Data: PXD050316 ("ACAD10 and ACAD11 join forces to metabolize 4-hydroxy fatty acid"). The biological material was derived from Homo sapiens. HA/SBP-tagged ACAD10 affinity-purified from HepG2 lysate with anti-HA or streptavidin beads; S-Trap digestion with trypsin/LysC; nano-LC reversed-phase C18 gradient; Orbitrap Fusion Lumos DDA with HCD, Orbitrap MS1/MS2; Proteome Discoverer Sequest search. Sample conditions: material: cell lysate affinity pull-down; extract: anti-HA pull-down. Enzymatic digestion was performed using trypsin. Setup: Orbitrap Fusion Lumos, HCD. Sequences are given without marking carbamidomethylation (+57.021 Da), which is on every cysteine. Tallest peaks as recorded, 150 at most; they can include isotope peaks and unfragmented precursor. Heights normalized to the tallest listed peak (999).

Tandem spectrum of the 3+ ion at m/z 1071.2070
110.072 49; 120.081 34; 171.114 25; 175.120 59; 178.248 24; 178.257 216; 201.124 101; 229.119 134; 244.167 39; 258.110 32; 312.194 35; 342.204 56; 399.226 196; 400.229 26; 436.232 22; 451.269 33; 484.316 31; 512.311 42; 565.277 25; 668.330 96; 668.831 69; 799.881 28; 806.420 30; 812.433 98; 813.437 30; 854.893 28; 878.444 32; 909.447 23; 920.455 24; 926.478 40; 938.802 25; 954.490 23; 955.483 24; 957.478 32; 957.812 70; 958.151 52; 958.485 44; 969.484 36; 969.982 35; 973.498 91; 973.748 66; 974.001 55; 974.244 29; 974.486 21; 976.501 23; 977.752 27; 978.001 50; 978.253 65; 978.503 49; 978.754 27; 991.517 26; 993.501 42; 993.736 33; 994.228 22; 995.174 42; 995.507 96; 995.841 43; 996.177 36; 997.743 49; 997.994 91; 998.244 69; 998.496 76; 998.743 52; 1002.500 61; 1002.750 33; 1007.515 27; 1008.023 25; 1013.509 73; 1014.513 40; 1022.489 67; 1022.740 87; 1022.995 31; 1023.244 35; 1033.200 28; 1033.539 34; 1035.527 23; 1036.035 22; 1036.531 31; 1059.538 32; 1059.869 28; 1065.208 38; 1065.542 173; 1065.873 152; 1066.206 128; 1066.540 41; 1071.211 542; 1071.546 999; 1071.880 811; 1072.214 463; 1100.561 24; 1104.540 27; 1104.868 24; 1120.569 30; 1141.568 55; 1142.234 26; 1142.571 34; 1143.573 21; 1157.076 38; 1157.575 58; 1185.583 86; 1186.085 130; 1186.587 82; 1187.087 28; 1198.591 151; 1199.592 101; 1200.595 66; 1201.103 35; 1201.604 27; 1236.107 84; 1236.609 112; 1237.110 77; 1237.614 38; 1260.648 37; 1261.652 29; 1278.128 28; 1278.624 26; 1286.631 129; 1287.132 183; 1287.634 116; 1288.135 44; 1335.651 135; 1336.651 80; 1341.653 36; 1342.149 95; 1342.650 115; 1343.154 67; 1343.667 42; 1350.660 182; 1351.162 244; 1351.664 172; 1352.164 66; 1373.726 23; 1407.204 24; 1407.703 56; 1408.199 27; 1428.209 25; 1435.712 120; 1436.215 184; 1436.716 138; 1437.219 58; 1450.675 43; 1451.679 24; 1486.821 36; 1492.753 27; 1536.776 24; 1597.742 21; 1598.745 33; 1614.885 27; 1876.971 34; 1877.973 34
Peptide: DLLGIQTTGPLELLQFDHGQSNPTYYIR, carrying a sodium ion in place of a proton (+21.982 Da) at an undetermined site
Match confidence: very likely
Could also be: nothing close
Protein: Acyl-CoA dehydrogenase family member 10 (ACAD10, Q6JQN1) | Location: 276-303 | Taxon: Homo sapiens
Matched peaks: {"110.072": "immonium H", "120.081": "immonium F", "171.114": "LG internal", "175.120": "y1", "201.124": "a2", "229.119": "b2", "342.204": "b3", "399.226": "b4", "400.229": "b4 iso1", "451.269": "y3", "484.316": "a5", "512.311": "b5", "668.330": "y11++", "668.831": "y11++ iso1", "812.433": "y6", "813.437": "y6 iso1", "854.893": "y14-NH3++", "909.447": "y7-NH3", "926.478": "y7", "957.478": "y25+++", "957.812": "y25+++ iso1", "958.151": "y25+++ iso2", "958.485": "y25+++ iso3", "995.174": "y26+++", "995.507": "y8-H2O", "1007.515": "b18++", "1008.023": "b18++ iso1", "1013.509": "y8", "1014.513": "y8 iso1", "1065.208": "precursor-H2O+++", "1065.542": "precursor-NH3+++", "1065.873": "precursor-NH3+++ iso1", "1066.206": "precursor-NH3+++ iso2", "1066.540": "precursor-NH3+++ iso3", "1071.211": "precursor+++", "1071.546": "precursor+++ iso1", "1071.880": "precursor+++ iso2", "1072.214": "precursor+++ iso3", "1141.568": "y9", "1142.571": "y9 iso1", "1143.573": "y9 iso2", "1157.076": "y19++", "1157.575": "y19++ iso1", "1185.583": "y20++", "1186.085": "y20++ iso1", "1186.587": "y20++ iso2", "1187.087": "y20++ iso3", "1198.591": "y10", "1199.592": "y10 iso1", "1200.595": "y10 iso2", "1201.604": "y10 iso3", "1236.107": "y21++", "1236.609": "y21++ iso1", "1237.110": "y21++ iso2", "1237.614": "y21++ iso3", "1260.648": "b12", "1261.652": "b12 iso1", "1278.128": "y22-NH3++", "1278.624": "y22-NH3++ iso1", "1286.631": "y22++", "1287.132": "y22++ iso1", "1287.634": "y22++ iso2", "1288.135": "y22++ iso3", "1335.651": "y11", "1336.651": "y11 iso1", "1341.653": "y23-H2O++", "1342.149": "y23-NH3++", "1342.650": "y23-NH3++ iso1", "1343.154": "y23-NH3++ iso2", "1350.660": "y23++", "1351.162": "y23++ iso1", "1351.664": "y23++ iso2", "1352.164": "y23++ iso3", "1373.726": "b13", "1407.204": "y24++", "1407.703": "y24++ iso1", "1408.199": "y24++ iso2", "1435.712": "y25++", "1436.215": "y25++ iso1", "1436.716": "y25++ iso2", "1437.219": "y25++ iso3", "1450.675": "y12", "1451.679": "y12 iso1", "1486.821": "b14", "1597.742": "y13", "1598.745": "y13 iso1", "1614.885": "b15", "1876.971": "b17", "1877.973": "b17 iso1"}